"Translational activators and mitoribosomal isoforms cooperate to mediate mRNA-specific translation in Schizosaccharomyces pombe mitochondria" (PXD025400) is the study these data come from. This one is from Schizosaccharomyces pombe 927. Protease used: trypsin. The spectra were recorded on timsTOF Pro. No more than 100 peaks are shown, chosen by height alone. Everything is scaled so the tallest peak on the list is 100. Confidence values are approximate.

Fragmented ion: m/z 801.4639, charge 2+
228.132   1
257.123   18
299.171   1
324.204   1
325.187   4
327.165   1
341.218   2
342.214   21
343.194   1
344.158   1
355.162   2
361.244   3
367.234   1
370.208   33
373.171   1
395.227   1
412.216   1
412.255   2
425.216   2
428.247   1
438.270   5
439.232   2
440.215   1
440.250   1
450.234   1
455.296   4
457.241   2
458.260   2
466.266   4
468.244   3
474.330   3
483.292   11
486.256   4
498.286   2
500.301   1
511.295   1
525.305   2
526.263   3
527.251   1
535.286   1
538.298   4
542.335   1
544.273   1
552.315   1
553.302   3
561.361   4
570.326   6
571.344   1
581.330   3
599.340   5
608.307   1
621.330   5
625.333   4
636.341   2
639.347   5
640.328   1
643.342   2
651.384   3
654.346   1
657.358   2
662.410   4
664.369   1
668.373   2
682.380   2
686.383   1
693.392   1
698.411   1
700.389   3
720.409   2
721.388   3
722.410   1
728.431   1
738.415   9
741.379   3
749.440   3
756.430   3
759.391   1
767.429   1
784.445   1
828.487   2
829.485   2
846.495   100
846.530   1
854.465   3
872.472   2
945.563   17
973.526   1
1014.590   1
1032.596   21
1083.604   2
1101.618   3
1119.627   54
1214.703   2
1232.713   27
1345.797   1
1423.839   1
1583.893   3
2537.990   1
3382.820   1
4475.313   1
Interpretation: AANIISSVPSTSLLTK (prob. 0.99)
Mods: none
Calculated mass: 1600.9036 Da
Matched intensity: 77%
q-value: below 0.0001
Protein: ATP synthase subunit 4, mitochondrial (atp4, O94373)
Protein positions: 51-66
Organism: Schizosaccharomyces pombe
Measured neutral mass: 1600.913 Da
Fragment assignments: b3 257.12, int. ANI 299.17, int. NII 341.22, a4 342.21, y3 361.24, b4 370.21, int. PSTS 373.17, int. ANII 412.26, a5 455.30, b5-NH3 466.27, y4 474.33, b5 483.29, int. PSTSL 486.26, a6 542.34, b6-H2O 552.32, b6-NH3 553.30, y5 561.36, b6 570.33, int. PSTSLL 599.34, b7-H2O 639.35, b7-NH3 640.33, b7 657.36, y6 662.41, a8 728.43, b8-H2O 738.42, y7 749.44, b8 756.43, y8-H2O 828.49, y8 846.50, y9 945.56, y10-H2O 1014.59, y10 1032.60, y11-H2O 1101.62, y11 1119.63, y12-H2O 1214.70, y12 1232.71, y13 1345.80